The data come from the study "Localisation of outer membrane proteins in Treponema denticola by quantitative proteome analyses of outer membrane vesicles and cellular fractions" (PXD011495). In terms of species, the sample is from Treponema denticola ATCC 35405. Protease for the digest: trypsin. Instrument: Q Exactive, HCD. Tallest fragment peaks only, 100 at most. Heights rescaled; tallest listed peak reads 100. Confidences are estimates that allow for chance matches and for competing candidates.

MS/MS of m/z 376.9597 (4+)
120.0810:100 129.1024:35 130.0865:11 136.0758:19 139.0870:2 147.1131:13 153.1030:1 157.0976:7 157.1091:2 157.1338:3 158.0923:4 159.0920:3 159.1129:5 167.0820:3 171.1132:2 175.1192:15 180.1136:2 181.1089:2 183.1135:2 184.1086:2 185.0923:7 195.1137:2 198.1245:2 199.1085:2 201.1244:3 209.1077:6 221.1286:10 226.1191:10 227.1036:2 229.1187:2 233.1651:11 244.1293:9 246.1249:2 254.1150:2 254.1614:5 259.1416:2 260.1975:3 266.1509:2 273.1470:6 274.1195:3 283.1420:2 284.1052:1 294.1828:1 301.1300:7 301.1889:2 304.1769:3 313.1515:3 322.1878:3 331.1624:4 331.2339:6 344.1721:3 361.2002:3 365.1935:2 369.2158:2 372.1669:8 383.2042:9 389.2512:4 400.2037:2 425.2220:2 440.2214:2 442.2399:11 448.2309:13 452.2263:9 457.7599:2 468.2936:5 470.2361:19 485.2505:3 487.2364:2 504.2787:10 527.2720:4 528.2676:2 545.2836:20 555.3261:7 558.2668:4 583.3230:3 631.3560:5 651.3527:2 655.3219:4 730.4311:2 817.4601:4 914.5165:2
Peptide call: FIDKSPSVYHAIK
Posterior probability: 99%
Elemental formula: C71H109N17O19
Theoretical neutral mass: 1503.8086 Da
Error: +0.7 ppm
Matched intensity: 50%
Bond coverage: 9 of 12
Protein match: M18 family aminopeptidase (TDE_0829, Q73PH0)
Species: Treponema denticola
Observed mass: 1503.810 Da
Residues whose order the peaks leave open: F1-K4
What each peak is:
  120.0810 immonium F
  129.1024 y(1)-18
  130.0865 y(1)-17
  136.0758 immonium Y
  147.1131 y(1)
  233.1651 a(2)
  244.1293 b(4)-17(2+)
  260.1975 y(2)
  313.1515 internal DKS-18
  322.1878 internal HAI
  331.1624 internal DKS
  331.2339 y(3)
  372.1669 internal YHA
  457.7599 y(8)(2+)
  468.2936 y(4)
  485.2505 internal YHAI
  504.2787 b(4)
  631.3560 y(5)
  655.3219 internal PSVYHA
  730.4311 y(6)
  817.4601 y(7)
  914.5165 y(8)
Probably co-isolated: RPESLPSWR, charge 3, m/z 376.54; its peaks: y(1) 175.1192, b(2) 254.1614, y(2) 361.2002, b(3) 383.2042, y(3) 448.2309, b(4) 470.2361, y(4) 545.2836, b(5) 583.3230